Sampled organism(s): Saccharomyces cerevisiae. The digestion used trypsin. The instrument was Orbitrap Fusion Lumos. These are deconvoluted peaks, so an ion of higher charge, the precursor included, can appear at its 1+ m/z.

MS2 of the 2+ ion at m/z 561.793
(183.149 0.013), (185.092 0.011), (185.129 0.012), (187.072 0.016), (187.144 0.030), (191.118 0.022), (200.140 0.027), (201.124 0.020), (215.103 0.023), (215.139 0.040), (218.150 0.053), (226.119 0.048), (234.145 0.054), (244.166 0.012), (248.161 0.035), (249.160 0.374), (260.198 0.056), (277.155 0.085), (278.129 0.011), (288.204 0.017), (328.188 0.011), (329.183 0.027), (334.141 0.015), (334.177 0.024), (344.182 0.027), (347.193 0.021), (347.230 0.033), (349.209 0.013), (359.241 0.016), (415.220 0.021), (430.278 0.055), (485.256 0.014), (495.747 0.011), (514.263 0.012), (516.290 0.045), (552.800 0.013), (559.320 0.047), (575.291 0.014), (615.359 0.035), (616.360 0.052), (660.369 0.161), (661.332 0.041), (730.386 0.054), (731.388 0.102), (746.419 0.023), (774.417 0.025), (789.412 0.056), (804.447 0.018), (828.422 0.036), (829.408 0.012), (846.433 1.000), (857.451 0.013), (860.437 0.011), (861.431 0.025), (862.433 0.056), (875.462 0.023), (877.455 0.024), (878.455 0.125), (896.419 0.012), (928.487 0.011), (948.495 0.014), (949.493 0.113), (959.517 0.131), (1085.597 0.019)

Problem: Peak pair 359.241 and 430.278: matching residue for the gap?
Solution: The gap comes to 71.037. The residue that fits is alanine (A), residue mass 71.037.

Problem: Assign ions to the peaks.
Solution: 185.129 is internal AL, 187.072 is internal GE, 249.160 is a2, 277.155 is b2, 288.204 is y2, 334.177 is b3, 359.241 is y3, 430.278 is y4, 559.320 is y5, 660.369 is y6, 789.412 is y7, 828.422 is y8-H2O, 829.408 is y8-NH3, 846.433 is y8, 959.517 is y9

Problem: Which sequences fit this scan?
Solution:
#1 YLGETEAALR, firm, 99%

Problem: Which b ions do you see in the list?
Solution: b2 and b3.

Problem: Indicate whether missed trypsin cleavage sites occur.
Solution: None present.

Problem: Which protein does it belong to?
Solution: ATPase family gene 2 protein (AFG2, P32794), residues 319 to 328.